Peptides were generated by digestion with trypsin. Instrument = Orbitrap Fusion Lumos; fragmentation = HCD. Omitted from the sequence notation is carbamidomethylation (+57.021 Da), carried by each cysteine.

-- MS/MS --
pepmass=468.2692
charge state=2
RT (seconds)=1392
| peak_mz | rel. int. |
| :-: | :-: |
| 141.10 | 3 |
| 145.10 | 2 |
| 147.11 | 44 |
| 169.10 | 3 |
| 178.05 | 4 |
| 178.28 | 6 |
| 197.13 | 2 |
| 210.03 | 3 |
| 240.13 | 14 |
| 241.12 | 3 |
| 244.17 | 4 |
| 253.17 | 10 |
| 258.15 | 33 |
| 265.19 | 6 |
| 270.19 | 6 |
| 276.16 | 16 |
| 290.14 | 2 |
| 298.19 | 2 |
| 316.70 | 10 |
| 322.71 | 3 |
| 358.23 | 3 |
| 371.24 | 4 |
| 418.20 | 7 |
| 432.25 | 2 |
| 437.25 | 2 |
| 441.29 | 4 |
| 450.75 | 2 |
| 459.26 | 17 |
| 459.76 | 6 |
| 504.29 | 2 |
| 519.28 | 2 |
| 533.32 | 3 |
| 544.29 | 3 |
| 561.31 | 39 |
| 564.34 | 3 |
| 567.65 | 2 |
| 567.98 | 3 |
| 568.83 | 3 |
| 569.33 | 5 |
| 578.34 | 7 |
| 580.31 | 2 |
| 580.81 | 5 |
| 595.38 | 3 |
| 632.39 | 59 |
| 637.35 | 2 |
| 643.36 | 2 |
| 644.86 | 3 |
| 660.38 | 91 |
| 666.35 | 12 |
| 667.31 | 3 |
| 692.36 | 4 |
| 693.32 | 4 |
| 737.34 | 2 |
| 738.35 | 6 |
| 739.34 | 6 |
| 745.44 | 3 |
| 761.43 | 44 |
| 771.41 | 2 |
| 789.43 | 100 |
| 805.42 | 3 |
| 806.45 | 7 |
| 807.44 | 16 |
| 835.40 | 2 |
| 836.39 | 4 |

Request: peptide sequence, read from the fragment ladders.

The 2+ precursor ion, m/z 468.2692, has neutral mass 934.524 Da.

y-ion series, C-terminus onward, starting at 19.018 (water plus a proton):
y1 147.11: +128.09 = K
y2 276.16: +129.05 = E
y? 432.25: +156.09 = a gap (could be R, or G + V, in either order)
y? 519.28: +87.03 = S
y? 666.35: +147.07 = F
Step from the last y ion to MH+: 269.18 = a gap (could be L/I + R, in either order)

With a proton (1.007) as the starting point, the b ladder from the N-terminus reads:
b2 270.19: +269.18 = a gap (could be L/I + R, in either order)
b4 504.29: +234.10 = a gap (could be A + Y, or F + S, or H + P, in either order)
b5 561.31: +57.02 = G
b6 660.38: +99.07 = V
b7 789.43: +129.05 = E
From the end of the b ladder to the whole peptide (MH+, less water): 128.09 = K

So far the sequence reads [gap 269.18]FSGVEK, with masses in place of the unread parts.

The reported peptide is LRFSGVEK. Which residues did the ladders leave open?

LR accounts for the 269.18 gap (calc. 269.185).
Calculated mass 934.524 Da; observed 934.524 Da.

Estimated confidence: 0.99
Peak assignments: {"y1 +K": 147.11, "y2 +E": 276.16, "y4 +GV": 432.25, "y5 +S": 519.28, "y6 +F": 666.35, "b2 +LR": 270.19, "b4 +FS": 504.29, "b5 +G": 561.31, "b6 +V": 660.38, "b7 +E": 789.43, "y2-H2O": 258.15, "y7-NH3": 805.42, "b2-NH3": 253.17, "b5-NH3": 544.29, "b6-NH3": 643.36, "b7-H2O": 771.41, "a5": 533.32, "a6": 632.39, "a7": 761.43, "precursor-H2O^2+": 459.26, "precursor-NH3^2+": 459.76}